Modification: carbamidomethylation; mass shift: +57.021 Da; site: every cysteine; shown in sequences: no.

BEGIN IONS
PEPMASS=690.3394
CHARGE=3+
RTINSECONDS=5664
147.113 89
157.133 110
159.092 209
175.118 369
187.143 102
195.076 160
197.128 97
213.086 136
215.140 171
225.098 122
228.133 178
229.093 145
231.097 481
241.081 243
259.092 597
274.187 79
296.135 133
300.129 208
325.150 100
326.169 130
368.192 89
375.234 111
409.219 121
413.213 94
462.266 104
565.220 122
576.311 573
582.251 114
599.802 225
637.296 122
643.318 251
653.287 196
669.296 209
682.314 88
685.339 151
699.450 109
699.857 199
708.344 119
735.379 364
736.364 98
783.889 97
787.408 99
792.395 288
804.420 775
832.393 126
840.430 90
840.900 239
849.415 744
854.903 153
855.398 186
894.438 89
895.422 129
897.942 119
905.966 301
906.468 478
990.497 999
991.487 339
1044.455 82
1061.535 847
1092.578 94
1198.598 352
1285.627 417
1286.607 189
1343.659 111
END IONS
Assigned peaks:
175.12  y1
375.23  y3
462.27  y4
576.31  y5
804.42  y7
990.50  y8
1061.54  y9
1198.60  y10
599.80  y10++
1285.63  y11
643.32  y11++
699.86  y12++
735.38  y13++
792.40  y14++
849.42  y15++
905.97  y16++
259.09  b2
783.89  y14-NH3++
840.90  y15-NH3++
241.08  b2-H2O
582.25  b5-H2O
653.29  b6-H2O
231.10  a2
225.10  internal-SH
228.13  internal-IN
229.09  internal-NN
296.14  internal-SHA
300.13  internal-NNA
409.22  internal-ALSH
413.21  internal-INNA
159.09  immonium W
906.47  y16++ isotope
Proposed peptides:
  EEINNALSHAWIDNSSLR (99%)
Molecular formula: C88H137N27O31; Intensity explained: 72%; Backbone bonds with an ion: 14 of 17; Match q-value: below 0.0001; Taxon: Bacillus atrophaeus

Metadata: Sample: Bacillus atrophaeus ATCC 9372. Recorded for this sample: strain: ATCC 9372; material: spores; extract: SDS-PAGE single band, trypsin digest. The peptides come from proteins digested with trypsin. MS/MS acquired on Q Exactive HF.